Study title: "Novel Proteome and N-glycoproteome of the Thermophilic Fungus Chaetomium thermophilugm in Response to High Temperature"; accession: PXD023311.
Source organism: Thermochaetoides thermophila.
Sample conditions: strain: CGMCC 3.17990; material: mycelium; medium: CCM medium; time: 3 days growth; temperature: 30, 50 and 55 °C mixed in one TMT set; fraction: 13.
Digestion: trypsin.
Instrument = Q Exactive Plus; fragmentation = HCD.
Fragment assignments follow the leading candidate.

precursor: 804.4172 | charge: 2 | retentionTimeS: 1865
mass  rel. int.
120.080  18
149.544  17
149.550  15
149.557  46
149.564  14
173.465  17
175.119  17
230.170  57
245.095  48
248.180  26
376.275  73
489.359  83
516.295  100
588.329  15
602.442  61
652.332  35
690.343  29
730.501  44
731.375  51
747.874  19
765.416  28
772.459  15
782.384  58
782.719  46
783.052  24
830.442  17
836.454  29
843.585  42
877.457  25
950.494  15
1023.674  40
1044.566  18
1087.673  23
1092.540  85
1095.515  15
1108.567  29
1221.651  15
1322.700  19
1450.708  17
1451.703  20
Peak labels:
  516.295 y4
  877.457 y7 +VFD
  731.375 b5
  830.442 b6 +V
  1092.540 b8 +FD
  690.343 b10^2 +MR
  120.080 Imm-F
  230.170 whole tag
Candidate: (tmt)-TEGVDVFDMRPL (medium, 65%)